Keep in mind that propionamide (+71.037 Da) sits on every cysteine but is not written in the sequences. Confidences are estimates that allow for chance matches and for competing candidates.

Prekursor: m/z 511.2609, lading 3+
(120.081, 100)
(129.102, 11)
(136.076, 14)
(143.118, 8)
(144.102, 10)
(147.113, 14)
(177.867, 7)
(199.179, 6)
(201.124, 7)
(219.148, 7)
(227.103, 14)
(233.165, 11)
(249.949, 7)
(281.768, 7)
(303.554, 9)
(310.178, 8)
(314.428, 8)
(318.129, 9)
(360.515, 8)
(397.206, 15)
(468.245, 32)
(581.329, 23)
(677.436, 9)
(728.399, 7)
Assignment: TTDLPEFFIASYK
Estimated confidence: 99%
Molecular formula: C73H106N14O22
Monoisotopic mass: 1530.7606 Da
Precursor mass error: +0.2 ppm
Matched intensity: 71%
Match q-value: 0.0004
Observed mass: 1530.761 Da
Fragment annotation: {"Imm-F": 120.081, "y1-H2O": 129.102, "Imm-Y": 136.076, "y1": 147.113, "internal PE": 227.103, "y2": 310.178, "b3": 318.129, "y3": 397.206, "y4": 468.245, "y5": 581.329, "y6": 728.399}

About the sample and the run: Organism of origin: Bos taurus. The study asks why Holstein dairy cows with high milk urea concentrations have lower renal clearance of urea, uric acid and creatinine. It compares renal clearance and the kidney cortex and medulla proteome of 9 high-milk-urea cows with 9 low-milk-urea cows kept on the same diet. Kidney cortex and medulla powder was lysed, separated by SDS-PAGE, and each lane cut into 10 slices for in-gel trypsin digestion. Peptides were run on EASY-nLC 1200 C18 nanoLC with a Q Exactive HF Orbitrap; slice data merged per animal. Sample details: strain: German Holstein; material: kidney cortex and medulla; medium: total mixed ration, 15% crude protein. enzyme=trypsin. Mass spectrometer used: Q Exactive HF.